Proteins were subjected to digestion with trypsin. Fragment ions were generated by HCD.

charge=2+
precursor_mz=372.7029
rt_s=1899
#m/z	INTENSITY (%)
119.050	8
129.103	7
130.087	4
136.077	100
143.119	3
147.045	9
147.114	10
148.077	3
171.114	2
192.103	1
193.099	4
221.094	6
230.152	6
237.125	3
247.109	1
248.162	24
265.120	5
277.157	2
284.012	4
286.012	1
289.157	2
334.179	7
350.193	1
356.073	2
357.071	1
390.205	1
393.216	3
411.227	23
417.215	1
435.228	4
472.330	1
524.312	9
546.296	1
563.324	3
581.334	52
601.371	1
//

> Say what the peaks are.
147.114 y1, 248.162 y2, 411.227 y3, 524.312 y4, 581.334 y5, 221.094 b2, 334.179 b3, 129.103 y1-H2O, 130.087 y1-NH3, 230.152 y2-H2O, 393.216 y3-H2O, 563.324 y5-H2O, 193.099 a2, 143.119 internal GI-CO, 171.114 internal GI, 237.125 internal YT-CO, 247.109 internal YT-H2O, 265.120 internal YT, 277.157 internal IY, 435.228 internal GIYT, 136.077 imm. Y

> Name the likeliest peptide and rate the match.
YGIYTK [99%]

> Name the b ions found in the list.
b2 and b3.